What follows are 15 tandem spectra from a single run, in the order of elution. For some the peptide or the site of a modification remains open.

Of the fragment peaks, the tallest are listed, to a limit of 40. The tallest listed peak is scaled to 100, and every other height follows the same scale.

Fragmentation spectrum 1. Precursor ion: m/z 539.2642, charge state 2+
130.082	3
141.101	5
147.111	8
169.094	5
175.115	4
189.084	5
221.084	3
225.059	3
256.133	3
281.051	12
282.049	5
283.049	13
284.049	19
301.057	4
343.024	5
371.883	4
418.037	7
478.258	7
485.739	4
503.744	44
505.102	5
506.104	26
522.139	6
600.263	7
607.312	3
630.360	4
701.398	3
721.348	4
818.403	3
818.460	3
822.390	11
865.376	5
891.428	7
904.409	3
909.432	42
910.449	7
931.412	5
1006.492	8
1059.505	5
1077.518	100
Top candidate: APSTNEPYAK, probability 0.99
Calculated mass: 1076.5138 Da; Stretches of unproven order: P7-A9
Peak assignments: 147.111 is y1; 478.258 is y4; 607.312 is y5; 721.348 is y6; 822.390 is y7; 909.432 is y8; 1006.492 is y9; 503.744 is y9²⁺; 169.094 is b2; 256.133 is b3; 600.263 is b6; 931.412 is b9; 891.428 is y8-H2O; 141.101 is a2; 1077.518 is precursor

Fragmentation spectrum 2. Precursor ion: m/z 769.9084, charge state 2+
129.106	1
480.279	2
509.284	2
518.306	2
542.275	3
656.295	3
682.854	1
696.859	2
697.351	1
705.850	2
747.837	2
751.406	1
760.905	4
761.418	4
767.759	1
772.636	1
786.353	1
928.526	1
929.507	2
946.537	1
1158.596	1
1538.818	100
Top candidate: LSGTYAPRPSAGPHK, probability 0.90
Calculated mass: 1537.8001 Da; Stretches of unproven order: L1-A6, P7-S10, A11-G12, P13-H14
Peak assignments: 509.284 is y5; 946.537 is y9; 1158.596 is b12; 696.859 is b14²⁺; 928.526 is y9-H2O; 929.507 is y9-NH3; 542.275 is b11-H2O²⁺; 760.905 is precursor-H2O²⁺

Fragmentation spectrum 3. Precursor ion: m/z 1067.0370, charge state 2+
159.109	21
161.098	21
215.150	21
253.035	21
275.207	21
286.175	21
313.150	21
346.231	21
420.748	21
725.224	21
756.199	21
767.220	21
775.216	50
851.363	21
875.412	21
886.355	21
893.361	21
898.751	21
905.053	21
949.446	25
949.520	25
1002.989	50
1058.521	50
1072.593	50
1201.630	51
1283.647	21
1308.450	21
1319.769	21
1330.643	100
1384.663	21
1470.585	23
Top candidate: SVVTSESLEEPSQREEAKK, probability 0.90
Calculated mass: 2132.0597 Da; Stretches of unproven order: S1-V3, T4-L8, P11-A17
Peak assignments: 275.207 is y2; 1072.593 is y9; 1201.630 is y10; 1330.643 is y11; 286.175 is b3; 1058.521 is precursor-NH3²⁺; 313.150 is internal-PSQ

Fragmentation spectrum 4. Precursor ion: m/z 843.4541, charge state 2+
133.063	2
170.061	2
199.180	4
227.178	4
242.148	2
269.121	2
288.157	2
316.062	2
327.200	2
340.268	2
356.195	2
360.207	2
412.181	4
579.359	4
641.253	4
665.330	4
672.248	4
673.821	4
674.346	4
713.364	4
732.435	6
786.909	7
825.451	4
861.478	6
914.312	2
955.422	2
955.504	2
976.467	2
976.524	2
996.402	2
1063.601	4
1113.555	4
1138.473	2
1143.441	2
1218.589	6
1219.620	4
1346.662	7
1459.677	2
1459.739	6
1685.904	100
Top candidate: LLIQNQDEMIKQGR, probability 0.90
Calculated mass: 1684.8930 Da; Stretches of unproven order: N5-D7, E8-R14
Peak assignments: 861.478 is y7; 1218.589 is y10; 1346.662 is y11; 673.821 is y11²⁺; 1459.739 is y12; 786.909 is y13²⁺; 227.178 is b2; 825.451 is b7; 199.180 is a2; 1685.904 is precursor; 356.195 is internal-IQN

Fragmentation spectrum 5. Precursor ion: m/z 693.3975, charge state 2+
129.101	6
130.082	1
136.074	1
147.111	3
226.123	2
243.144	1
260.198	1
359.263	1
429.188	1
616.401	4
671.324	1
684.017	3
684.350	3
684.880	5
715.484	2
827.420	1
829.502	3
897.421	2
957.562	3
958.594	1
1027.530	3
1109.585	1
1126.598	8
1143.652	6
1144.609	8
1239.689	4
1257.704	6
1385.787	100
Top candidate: KNWQNVGSLVIK, probability 0.99
Calculated mass: 1384.7827 Da; Stretches of unproven order: S8-L9
Peak assignments: 147.111 is y1; 260.198 is y2; 359.263 is y3; 616.401 is y6; 715.484 is y7; 829.502 is y8; 957.562 is y9; 1143.652 is y10; 1257.704 is y11; 243.144 is b2; 671.324 is b5; 827.420 is b7; 1027.530 is b9; 1126.598 is b10; 1239.689 is b11; 129.101 is y1-H2O; 897.421 is b8-NH3; 1109.585 is b10-NH3; 684.880 is precursor-NH3²⁺; 1385.787 is precursor; 429.188 is internal-NWQ

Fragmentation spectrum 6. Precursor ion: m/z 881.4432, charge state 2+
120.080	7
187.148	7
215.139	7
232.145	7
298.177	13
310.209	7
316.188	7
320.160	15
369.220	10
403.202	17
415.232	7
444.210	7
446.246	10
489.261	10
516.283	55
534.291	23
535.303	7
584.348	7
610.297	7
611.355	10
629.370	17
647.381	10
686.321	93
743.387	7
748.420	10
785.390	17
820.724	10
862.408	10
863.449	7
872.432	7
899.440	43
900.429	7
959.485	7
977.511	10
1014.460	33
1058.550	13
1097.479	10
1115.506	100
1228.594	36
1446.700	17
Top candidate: TLTFAITDGGVPNNEGR, probability 0.99
Calculated mass: 1760.8693 Da; Stretches of unproven order: T1-L2, F4-A5, P12-E15, G16-R17
Peak assignments: 232.145 is y2; 686.321 is y6; 785.390 is y7; 899.440 is y9; 1014.460 is y10; 1115.506 is y11; 1228.594 is y12; 1446.700 is y14; 215.139 is b2; 316.188 is b3; 534.291 is b5; 647.381 is b6; 748.420 is b7; 863.449 is b8; 298.177 is b3-H2O; 516.283 is b5-H2O; 629.370 is b6-H2O; 959.485 is b10-H2O; 1058.550 is b11-H2O; 872.432 is precursor-H2O²⁺; 320.160 is internal-TFA; 120.080 is F immonium

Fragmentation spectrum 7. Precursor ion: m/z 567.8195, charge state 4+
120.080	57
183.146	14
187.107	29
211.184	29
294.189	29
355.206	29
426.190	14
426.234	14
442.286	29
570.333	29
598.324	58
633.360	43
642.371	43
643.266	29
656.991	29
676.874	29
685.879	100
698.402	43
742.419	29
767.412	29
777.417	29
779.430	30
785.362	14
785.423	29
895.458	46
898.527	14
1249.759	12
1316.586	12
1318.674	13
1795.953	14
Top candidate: RVVSQQSLSGTGALHLAGAFLR, probability 0.60 or none of these, probability 0.40
Peak assignments: 642.371 is y13²⁺; 685.879 is y14²⁺; 742.419 is y15²⁺; 570.333 is b5; 698.402 is b6; 785.423 is b7; 633.360 is y13-H2O²⁺; 676.874 is y14-H2O²⁺; 777.417 is y16-NH3²⁺; 120.080 is b2-NH3²⁺; 767.412 is b7-H2O; 187.107 is internal-VS

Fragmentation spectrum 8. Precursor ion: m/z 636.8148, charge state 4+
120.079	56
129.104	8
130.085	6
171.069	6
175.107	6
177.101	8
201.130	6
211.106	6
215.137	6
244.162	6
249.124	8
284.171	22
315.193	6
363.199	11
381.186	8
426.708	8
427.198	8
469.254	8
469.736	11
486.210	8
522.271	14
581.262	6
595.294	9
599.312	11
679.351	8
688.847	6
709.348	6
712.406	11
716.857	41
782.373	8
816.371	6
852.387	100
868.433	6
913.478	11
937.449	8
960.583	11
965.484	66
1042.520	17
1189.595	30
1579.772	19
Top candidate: VGDHITGGDIFGSVFENSLLSDHK, probability 0.90
Calculated mass: 2543.2292 Da; Stretches of unproven order: V1-I5, T6-D9, G12-V14, N17-S18, L20-D22, H23-K24
Peak assignments: 284.171 is y2; 599.312 is y5; 712.406 is y6; 913.478 is y8; 1042.520 is y9; 1189.595 is y10; 595.294 is y10²⁺; 716.857 is y13²⁺; 1579.772 is y14; 522.271 is b5; 852.387 is b9; 965.484 is b10; 130.085 is y1-NH3; 381.186 is y3-H2O; 679.351 is y12-H2O²⁺; 129.104 is a2; 120.079 is F immonium

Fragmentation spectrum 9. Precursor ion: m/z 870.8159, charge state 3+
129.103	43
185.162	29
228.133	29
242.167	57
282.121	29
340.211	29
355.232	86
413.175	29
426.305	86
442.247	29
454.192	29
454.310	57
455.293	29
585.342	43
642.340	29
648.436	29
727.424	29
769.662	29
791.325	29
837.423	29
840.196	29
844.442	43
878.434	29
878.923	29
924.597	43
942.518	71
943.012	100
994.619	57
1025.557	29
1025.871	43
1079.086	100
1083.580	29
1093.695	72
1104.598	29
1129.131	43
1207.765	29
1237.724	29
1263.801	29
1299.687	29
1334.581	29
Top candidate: AGLLVC[Carbamidomethyl]ISNC[Carbamidomethyl]STAGLVAPLKPLVEK, probability 0.90
Calculated mass: 2609.4285 Da; Stretches of unproven order: A1-L4, C6-I7, S8-A13, G14-L15, A17-K25
Peak assignments: 994.619 is y9; 1093.695 is y10; 1263.801 is y12; 942.518 is y18²⁺; 1079.086 is y20²⁺; 355.232 is b4; 454.310 is b5; 727.424 is b7; 129.103 is y1-H2O; 426.305 is a5; 943.012 is y18²⁺ M+1

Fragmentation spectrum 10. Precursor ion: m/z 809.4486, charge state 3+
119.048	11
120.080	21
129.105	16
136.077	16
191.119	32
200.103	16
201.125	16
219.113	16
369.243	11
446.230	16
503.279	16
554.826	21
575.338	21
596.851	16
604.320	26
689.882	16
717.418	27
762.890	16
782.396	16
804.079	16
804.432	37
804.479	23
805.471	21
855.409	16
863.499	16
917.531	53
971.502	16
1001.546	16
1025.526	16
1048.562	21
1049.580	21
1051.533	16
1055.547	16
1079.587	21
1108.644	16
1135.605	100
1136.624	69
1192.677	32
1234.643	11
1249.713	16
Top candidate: GKLPIVDGQGNLVSMISLTDLQK, probability 0.90
Calculated mass: 2425.3250 Da; Stretches of unproven order: G1-N11, D20-K23
Peak assignments: 503.279 is y4; 604.320 is y5; 717.418 is y6; 804.432 is y7; 917.531 is y8; 1048.562 is y9; 1135.605 is y10; 1079.587 is b11; 1192.677 is b12; 689.882 is b14²⁺; 1055.547 is y20-H2O²⁺

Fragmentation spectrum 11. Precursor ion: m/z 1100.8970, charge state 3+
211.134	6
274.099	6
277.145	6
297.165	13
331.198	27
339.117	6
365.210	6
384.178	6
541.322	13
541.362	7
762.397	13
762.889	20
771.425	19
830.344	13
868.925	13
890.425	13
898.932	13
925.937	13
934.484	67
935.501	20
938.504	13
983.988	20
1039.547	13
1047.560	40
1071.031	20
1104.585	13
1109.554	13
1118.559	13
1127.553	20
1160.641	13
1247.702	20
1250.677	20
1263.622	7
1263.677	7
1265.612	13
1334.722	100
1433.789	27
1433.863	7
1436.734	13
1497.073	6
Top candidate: RPPLPTFETPNWSADSAVSSILYETPLPSK, probability 0.90
Calculated mass: 3299.6714 Da; Stretches of unproven order: R1-E8, P10-N11, A14-S16, E24-L27, P28-K30
Peak assignments: 331.198 is y3; 771.425 is y7; 934.484 is y8; 1047.560 is y9; 1160.641 is y10; 1247.702 is y11; 1334.722 is y12; 1433.789 is y13; 938.504 is b8; 1039.547 is b9; 1250.677 is b11; 1436.734 is b12; 762.397 is b13²⁺; 898.932 is b16²⁺; 983.988 is b18²⁺; 1071.031 is b20²⁺; 1127.553 is b21²⁺; 1265.612 is b23²⁺; 890.425 is b16-NH3²⁺; 925.937 is b17-NH3²⁺; 1118.559 is b21-H2O²⁺

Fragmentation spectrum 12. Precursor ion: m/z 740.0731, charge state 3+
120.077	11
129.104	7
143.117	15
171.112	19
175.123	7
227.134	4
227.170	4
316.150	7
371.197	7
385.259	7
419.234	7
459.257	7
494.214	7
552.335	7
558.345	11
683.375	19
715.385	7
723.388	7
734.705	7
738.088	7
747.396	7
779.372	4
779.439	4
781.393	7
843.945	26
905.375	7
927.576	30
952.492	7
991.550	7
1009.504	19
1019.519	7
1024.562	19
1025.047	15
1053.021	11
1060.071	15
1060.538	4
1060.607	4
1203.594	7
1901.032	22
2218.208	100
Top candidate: VAFTIEQIRDLMDKVANVR, probability 0.90
Calculated mass: 2217.1940 Da; Stretches of unproven order: Q7-K14, V15-V18
Peak assignments: 175.123 is y1; 558.345 is y5; 779.439 is y13²⁺; 843.945 is y14²⁺; 1901.032 is y16; 1024.562 is y17²⁺; 683.375 is y17³⁺; 1060.071 is y18²⁺; 171.112 is b2; 419.234 is b4; 371.197 is y3-NH3; 143.117 is a2; 2218.208 is precursor

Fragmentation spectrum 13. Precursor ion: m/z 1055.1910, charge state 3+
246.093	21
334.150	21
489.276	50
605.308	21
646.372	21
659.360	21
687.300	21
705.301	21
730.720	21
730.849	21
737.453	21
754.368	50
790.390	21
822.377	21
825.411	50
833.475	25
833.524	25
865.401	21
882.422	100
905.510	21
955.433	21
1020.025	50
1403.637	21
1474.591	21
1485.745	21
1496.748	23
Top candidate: HLTIVGLVGSIDNDMSQTDATIGAYSSLER, probability 0.60 or none of these, probability 0.40
Peak assignments: 754.368 is y6; 825.411 is y7; 882.422 is y8; 865.401 is y16²⁺; 833.524 is b8

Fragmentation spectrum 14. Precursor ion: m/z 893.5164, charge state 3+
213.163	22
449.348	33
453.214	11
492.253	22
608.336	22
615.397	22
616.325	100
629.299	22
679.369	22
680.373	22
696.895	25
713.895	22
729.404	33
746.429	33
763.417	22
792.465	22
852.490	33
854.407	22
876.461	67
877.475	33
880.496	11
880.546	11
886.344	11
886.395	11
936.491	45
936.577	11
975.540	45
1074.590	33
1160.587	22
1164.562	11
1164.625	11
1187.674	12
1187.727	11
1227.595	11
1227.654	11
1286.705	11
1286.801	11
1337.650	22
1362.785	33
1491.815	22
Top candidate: AKLVLIANDVDPIELVVFLPALC[Carbamidomethyl]R, probability 0.90
Calculated mass: 2677.5241 Da; Stretches of unproven order: A1-I13, P20-R24
Peak assignments: 616.325 is y5; 729.404 is y6; 876.461 is y7; 975.540 is y8; 1074.590 is y9; 1187.674 is y10; 1362.785 is b13; 1491.815 is b14; 746.429 is b14²⁺; 852.490 is b16²⁺

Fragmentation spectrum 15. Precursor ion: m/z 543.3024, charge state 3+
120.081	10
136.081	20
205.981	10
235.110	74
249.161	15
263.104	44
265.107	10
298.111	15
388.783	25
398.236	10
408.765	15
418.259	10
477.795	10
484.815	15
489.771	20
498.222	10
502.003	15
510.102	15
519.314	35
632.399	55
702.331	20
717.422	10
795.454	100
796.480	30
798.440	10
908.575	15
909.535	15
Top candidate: DFLSGTVLYLTSLAK, probability 0.90
Calculated mass: 1626.8869 Da; Stretches of unproven order: D1-F2, L3-L8, S12-K15
Peak assignments: 418.259 is y4; 519.314 is y5; 632.399 is y6; 795.454 is y7; 398.236 is y7²⁺; 263.104 is b2; 235.110 is a2; 120.081 is F immonium

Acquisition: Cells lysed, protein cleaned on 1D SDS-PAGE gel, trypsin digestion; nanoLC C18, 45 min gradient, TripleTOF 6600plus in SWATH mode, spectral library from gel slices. Sample conditions: organism: Schwanniomyces etchellsii; strain: CECT 11406; material: yeast cells. Digestion was done with trypsin. MS used: TripleTOF 6600+.